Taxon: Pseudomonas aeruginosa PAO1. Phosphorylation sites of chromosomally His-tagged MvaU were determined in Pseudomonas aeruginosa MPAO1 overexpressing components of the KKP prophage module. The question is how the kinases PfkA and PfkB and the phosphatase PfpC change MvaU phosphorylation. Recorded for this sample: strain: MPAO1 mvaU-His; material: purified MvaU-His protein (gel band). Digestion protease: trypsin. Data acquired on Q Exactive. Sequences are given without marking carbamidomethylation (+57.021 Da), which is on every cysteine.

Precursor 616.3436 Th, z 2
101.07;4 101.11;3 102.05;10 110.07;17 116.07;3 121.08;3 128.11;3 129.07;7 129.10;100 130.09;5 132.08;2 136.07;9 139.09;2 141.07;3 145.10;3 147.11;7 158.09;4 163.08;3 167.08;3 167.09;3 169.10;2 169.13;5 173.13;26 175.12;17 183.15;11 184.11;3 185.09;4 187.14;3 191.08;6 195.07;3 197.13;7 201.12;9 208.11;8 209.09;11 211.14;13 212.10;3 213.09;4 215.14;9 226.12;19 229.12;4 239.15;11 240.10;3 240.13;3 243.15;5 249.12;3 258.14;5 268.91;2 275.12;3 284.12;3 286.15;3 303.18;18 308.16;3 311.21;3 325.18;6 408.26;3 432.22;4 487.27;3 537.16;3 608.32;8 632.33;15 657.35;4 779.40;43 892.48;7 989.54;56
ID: KNPLFSLEQR (confident)
Precursor error: +0.5 ppm
Backbone bonds with an ion: 7 of 9
Taxon: Pseudomonas aeruginosa
Neutral mass: 1230.673 Da
Order not shown by the fragments: K1-N2, S6-L7
Interpreted peaks: y1+ (175.12), y2+ (303.18), y3+ (432.22), y5+ (632.33), y6+ (779.40), y7+ (892.48), y8+ (989.54), b2+ (243.15), y1-NH3+ (158.09), y2-NH3+ (286.15), y5-NH3++ (308.16), b2-NH3+ (226.12), a1+ (101.11), internal NPL (325.18), immonium Q (101.07), immonium E (102.05)